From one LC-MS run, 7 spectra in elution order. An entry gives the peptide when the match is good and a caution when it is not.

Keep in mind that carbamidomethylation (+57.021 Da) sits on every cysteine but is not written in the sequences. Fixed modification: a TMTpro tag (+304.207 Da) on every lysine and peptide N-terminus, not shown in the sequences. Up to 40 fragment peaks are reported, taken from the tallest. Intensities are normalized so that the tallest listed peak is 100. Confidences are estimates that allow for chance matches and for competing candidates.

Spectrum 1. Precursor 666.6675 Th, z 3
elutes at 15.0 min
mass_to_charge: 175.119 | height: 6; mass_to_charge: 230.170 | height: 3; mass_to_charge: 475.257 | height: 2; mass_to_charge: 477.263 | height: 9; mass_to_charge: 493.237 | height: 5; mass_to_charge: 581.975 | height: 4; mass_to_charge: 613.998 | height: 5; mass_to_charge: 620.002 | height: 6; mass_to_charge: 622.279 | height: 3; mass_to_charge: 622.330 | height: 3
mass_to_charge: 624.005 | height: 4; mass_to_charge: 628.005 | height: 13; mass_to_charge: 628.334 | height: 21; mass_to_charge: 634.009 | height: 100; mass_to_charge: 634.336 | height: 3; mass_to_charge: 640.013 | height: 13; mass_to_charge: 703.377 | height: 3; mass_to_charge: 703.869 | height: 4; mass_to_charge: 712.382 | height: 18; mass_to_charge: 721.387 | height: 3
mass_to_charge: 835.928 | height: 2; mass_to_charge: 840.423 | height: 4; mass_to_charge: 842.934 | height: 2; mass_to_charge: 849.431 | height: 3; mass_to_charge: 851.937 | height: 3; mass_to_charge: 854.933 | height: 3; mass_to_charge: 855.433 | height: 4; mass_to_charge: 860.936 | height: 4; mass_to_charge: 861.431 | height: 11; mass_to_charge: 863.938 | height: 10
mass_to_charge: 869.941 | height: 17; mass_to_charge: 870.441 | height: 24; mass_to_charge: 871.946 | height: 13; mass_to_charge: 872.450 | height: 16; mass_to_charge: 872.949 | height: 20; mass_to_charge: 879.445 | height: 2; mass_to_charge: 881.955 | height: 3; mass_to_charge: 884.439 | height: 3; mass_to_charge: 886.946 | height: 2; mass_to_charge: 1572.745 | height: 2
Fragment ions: y1 (175.12), b2 (477.26), y5 (493.24), y6 (622.28), precursor-H3PO4^3+ (634.01), y11-H3PO4^2+ (712.38), b10^2+ (840.42)
Leading candidate: GDSKGS(ph)RESSGSR
Reliability: 50%
Lower-ranked matches: GDS(ph)KGSRESSGSR, probability 35%

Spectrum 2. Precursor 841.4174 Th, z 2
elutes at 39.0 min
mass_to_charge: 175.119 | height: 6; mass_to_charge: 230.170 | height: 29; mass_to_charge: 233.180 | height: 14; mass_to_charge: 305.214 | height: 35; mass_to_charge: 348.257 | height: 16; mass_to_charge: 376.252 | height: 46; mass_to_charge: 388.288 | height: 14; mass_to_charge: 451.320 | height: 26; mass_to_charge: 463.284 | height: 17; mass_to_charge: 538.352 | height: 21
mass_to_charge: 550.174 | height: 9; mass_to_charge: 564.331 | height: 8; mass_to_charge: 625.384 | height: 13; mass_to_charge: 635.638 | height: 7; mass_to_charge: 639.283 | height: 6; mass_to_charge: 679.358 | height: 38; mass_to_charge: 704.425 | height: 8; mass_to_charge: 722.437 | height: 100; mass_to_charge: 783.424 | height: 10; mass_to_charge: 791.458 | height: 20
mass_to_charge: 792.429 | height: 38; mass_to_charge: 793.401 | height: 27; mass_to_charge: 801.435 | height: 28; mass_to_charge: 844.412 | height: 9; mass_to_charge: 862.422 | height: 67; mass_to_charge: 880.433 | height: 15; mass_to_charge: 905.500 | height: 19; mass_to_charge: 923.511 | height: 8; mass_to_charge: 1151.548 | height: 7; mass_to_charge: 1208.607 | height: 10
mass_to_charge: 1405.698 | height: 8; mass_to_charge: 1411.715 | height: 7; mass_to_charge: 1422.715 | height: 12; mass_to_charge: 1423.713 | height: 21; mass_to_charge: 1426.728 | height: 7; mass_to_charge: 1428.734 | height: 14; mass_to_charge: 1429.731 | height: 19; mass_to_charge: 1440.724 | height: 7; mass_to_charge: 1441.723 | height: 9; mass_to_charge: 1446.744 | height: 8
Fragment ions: intact tag (305.21), a1 (348.26), b1 (376.25), y1 (451.32), b2 (463.28), y2 (538.35), b3 (564.33), y3 (625.38), b4 (679.36), y4-H2O (704.43), y4 (722.44), y5-H3PO4 (791.46), precursor-H3PO4^2+ (792.43), b5 (793.40), b6-H3PO4 (862.42), y6-H3PO4 (905.50), y9-H3PO4 (1208.61)
Leading candidate: ASTDNS(ph)PSSK
Reliability: 99%
Lower-ranked matches: nothing close
Calculated monoisotopic mass: 1680.8217 Da | Share of listed intensity explained: 65%

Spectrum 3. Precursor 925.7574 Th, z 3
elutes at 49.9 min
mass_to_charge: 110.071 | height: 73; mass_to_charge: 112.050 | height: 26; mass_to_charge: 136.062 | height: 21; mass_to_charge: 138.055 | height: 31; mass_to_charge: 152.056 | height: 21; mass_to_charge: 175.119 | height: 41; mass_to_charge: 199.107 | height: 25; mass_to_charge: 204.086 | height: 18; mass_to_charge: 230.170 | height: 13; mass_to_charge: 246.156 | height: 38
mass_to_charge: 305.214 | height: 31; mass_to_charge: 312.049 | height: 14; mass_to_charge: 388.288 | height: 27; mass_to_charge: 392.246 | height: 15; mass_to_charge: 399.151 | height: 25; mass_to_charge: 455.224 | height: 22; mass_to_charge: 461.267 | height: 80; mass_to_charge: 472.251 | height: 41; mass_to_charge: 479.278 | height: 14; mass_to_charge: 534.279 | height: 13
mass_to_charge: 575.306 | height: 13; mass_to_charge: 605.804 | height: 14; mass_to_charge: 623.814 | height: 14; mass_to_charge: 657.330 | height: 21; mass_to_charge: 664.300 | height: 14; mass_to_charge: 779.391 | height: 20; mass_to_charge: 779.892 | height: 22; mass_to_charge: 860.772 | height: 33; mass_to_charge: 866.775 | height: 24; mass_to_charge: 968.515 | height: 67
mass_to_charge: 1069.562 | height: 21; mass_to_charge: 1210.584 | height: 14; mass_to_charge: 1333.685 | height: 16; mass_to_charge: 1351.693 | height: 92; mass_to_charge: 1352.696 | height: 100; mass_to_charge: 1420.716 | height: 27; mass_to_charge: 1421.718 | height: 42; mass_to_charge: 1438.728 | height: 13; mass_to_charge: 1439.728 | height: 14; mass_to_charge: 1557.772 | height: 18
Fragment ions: immonium H (110.07), y1 (175.12), int TP (199.11), y2 (246.16), intact tag (305.21), b1 (392.25), y4-NH3 (455.22), b2-H3PO4 (461.27), y4 (472.25), y6 (657.33), y15-H3PO4^2+ (779.39), y15-H3PO4^2+ 13C (779.89), y9 (968.52), y10 (1069.56), y13-H2O (1333.69), y13 (1351.69), y13 13C (1352.70), y14-H3PO4 (1420.72), y14-H3PO4 13C (1421.72), y15-H3PO4 (1557.77)
Leading candidate: SS(ph)PVNNHHS(ph)PGQTPTLGQPEAR
Reliability: 95%
Lower-ranked matches: nothing close
Calculated monoisotopic mass: 2774.2499 Da | Share of listed intensity explained: 68%

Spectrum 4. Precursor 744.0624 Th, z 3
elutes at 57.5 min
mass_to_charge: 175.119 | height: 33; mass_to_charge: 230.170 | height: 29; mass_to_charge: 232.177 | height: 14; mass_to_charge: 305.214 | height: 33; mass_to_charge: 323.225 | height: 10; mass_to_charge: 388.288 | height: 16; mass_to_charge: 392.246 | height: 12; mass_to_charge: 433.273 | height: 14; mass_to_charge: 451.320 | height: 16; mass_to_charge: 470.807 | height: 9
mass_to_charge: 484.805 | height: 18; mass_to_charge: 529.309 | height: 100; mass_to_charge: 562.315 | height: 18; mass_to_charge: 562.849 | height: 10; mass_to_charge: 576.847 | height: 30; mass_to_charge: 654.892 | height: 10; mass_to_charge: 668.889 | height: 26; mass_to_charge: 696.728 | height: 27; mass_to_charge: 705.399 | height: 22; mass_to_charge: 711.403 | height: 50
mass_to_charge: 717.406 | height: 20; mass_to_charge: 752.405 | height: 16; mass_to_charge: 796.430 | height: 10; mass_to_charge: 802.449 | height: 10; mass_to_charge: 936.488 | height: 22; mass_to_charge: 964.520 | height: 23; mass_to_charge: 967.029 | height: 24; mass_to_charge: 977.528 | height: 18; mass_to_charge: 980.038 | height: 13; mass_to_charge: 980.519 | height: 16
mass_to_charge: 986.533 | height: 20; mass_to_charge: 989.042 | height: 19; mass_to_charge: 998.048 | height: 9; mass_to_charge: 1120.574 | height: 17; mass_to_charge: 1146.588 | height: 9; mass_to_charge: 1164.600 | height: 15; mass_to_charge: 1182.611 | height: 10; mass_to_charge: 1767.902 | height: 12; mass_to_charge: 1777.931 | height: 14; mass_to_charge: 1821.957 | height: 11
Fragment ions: y1 (175.12), intact tag (305.21), b1 (392.25), b4^2+ (484.81), y5 (529.31), b6^2+ (576.85), b8^2+ (668.89), precursor-H3PO4^3+ (711.40), y8-H3PO4 (796.43), b11-H3PO4^2+ (802.45), y10-H3PO4 (980.52), y12-H3PO4 (1164.60)
Leading candidate: SGKSPSPSPTS(ph)PGSLR
Reliability: 80%
Lower-ranked matches: SGKSPSPSPT(ph)SPGSLR, probability 5%

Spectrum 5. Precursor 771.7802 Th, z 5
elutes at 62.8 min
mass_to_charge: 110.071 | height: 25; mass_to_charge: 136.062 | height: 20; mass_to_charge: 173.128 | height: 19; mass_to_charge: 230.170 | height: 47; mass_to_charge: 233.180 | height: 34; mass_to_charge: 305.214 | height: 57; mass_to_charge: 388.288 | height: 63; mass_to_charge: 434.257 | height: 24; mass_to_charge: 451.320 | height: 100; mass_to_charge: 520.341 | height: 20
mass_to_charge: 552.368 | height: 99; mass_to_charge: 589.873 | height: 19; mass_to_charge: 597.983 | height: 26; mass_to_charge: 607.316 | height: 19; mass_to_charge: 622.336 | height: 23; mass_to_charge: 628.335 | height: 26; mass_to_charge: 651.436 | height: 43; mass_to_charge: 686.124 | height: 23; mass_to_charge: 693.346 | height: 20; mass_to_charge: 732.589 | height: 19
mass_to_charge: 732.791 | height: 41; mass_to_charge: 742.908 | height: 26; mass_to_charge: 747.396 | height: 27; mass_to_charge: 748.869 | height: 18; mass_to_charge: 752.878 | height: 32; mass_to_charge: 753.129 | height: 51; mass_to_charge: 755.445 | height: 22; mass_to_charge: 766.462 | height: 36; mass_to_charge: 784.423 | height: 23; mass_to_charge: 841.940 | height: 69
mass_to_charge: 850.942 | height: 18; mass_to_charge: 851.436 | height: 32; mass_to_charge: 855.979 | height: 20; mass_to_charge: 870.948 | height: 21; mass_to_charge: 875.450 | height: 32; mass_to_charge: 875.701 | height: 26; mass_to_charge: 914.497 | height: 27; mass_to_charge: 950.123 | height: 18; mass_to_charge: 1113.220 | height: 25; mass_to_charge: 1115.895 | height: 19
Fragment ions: immonium H (110.07), intact tag (305.21), b1 (434.26), y1 (451.32), y2 (552.37), b3 (622.34), y3 (651.44), b8^2+ (742.91), y4 (766.46), b9-H3PO4^2+ (784.42), b10-H3PO4^2+ (841.94), y10-H3PO4^2+ (855.98)
Leading candidate: ETSVSKEDT(ph)DHEEKAS(ph)NEDVTK
Reliability: 60%
Lower-ranked matches: ETSVS(ph)KEDTDHEEKAS(ph)NEDVTK, probability 20%

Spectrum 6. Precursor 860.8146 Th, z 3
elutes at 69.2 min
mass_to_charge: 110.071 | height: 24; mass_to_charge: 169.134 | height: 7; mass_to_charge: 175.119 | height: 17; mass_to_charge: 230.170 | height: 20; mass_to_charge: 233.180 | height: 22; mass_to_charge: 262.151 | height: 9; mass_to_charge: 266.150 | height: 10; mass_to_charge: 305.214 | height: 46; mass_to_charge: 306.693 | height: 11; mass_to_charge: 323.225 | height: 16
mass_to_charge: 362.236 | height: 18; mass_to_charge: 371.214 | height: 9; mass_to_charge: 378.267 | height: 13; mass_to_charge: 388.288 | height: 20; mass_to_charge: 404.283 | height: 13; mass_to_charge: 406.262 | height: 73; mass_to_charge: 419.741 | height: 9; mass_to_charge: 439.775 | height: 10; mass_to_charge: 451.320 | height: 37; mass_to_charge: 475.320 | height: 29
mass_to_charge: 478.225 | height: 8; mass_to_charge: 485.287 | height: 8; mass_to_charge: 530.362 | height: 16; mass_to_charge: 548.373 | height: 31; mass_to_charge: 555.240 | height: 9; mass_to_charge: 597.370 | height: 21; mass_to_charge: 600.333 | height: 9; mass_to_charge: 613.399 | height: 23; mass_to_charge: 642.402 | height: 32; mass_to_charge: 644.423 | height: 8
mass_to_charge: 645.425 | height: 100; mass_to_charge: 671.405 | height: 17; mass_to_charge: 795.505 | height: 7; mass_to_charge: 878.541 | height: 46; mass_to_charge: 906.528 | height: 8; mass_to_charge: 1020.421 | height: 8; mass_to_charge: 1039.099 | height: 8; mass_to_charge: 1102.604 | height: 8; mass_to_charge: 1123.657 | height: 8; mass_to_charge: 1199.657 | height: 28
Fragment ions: int PPA (266.15), intact tag (305.21), a1 (378.27), b1 (406.26), y1 (451.32), a2 (475.32), y2-H2O (530.36), y2 (548.37), int PPSSGE (555.24), y9^2+ (600.33), b7-H3PO4^2+ (642.40), y3 (645.43), b4 (671.41), int PPAPK (795.51), y12-H3PO4^2+ (906.53), y15-H3PO4^2+ (1039.10), y8 (1102.60), y9 (1199.66)
Leading candidate: TPPAPKT(ph)PPSSGEPPK
Reliability: 90%
Lower-ranked matches: nothing close
Calculated monoisotopic mass: 2579.4182 Da | Share of listed intensity explained: 59%

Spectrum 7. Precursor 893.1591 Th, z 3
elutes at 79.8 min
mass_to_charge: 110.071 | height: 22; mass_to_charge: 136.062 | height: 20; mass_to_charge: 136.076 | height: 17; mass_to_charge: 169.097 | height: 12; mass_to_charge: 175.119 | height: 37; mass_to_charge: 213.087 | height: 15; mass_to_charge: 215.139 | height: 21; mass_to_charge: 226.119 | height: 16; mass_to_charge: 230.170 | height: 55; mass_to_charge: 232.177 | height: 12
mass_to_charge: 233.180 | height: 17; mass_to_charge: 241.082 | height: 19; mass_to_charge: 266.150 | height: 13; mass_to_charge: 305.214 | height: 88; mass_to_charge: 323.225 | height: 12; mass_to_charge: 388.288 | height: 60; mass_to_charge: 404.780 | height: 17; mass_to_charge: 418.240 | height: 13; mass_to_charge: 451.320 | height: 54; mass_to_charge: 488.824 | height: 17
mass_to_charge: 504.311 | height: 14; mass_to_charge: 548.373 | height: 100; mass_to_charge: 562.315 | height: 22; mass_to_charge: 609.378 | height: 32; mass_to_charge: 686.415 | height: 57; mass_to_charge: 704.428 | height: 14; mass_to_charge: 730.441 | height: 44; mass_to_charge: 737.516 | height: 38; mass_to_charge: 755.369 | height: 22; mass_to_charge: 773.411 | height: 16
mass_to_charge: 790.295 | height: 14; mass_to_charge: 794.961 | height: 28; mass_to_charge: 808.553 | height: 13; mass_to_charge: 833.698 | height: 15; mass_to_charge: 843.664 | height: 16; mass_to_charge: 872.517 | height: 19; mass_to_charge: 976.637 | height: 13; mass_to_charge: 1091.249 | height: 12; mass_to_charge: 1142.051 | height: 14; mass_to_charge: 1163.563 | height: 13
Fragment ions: int PAG (226.12), intact tag (305.21), b2^2+ (404.78), y1 (451.32), b4^2+ (488.82), y2 (548.37), b7^2+ (609.38), y4-H3PO4 (704.43), b9^2+ (730.44), b1 (737.52), b10^2+ (794.96), b2 (808.55), b4 (976.64)
Leading candidate: KAPAGPSLEETSVSS(ph)PK
Reliability: 80%
Lower-ranked matches: KAPAGPSLEETSVS(ph)SPK, probability 15%

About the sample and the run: The material is from Homo sapiens. Recorded for this sample: material: cortical organoids. Digested with trypsin. The mass spectrometer used was Orbitrap Fusion Lumos, with HCD as the fragmentation method.